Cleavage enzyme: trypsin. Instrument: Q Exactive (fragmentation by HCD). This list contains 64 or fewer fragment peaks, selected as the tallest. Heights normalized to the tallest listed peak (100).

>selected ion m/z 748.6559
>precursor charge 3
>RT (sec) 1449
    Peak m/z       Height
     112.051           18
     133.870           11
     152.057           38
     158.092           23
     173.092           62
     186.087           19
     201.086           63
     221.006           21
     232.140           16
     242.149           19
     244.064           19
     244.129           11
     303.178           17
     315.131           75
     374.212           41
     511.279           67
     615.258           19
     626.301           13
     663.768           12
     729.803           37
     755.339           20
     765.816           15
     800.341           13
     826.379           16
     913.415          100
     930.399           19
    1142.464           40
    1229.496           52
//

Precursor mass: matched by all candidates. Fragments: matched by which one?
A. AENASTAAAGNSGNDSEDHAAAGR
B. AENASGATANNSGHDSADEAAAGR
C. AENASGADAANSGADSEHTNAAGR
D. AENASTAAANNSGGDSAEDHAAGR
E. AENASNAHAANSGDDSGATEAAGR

AENASTAAANNSGGDSAEDHAAGR, choice D.

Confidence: 99%
Labelled peaks:
* 913.415 = y9
* 315.131 = b3
* 511.279 = y5
* 201.086 = b2
* 173.092 = a2
* 1229.496 = y13
* 374.212 = y4
* 1142.464 = y12
* 158.092 = y1-NH3
* 755.339 = y7
* 615.258 = y13(2+)
* 186.087 = internal-NA
* 303.178 = y3
* 826.379 = y8
* 232.140 = y2
* 800.341 = y17(2+)
* 626.301 = y6
* 663.768 = y14-NH3(2+)
* 244.129 = internal-TAA